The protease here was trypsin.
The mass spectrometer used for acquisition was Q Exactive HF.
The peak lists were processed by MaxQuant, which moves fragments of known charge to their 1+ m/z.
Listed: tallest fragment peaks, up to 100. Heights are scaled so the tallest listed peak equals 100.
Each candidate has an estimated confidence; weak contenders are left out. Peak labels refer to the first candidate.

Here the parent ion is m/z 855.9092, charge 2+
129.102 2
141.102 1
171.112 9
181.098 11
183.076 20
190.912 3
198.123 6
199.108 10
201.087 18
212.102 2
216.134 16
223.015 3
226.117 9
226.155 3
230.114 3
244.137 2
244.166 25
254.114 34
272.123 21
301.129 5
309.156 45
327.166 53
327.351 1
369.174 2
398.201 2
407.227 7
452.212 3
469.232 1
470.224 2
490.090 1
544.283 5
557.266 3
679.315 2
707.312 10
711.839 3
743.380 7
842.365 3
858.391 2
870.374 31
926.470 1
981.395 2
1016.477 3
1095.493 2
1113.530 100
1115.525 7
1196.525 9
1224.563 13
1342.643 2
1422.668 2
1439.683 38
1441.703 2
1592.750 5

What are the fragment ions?
244.166,y2
407.227,y3
544.283,y4
743.380,y6
1016.477,y9
1113.530,y10
557.266,y10++
1342.643,y12
1439.683,y13
201.087,b2
272.123,b3
369.174,b4
470.224,b5
129.102,y1-H2O
226.155,y2-H2O
1224.563,y11-NH3
1422.668,y13-NH3
711.839,y13-NH3++
183.076,b2-H2O
254.114,b3-H2O
452.212,b5-H2O
171.112,int PT-CO
181.098,int PT-H2O
198.123,int QP-CO
199.108,int PT
212.102,int TQ-H2O
226.117,int QP
230.114,int TQ
301.129,int HY
309.156,int PTQ-H2O
327.166,int PTQ
398.201,int APTQ

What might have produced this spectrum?
(+42.01)-ASAPTQPSADAQHYPK (confidence 99%)

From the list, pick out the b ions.
b2, b3, b4 and b5.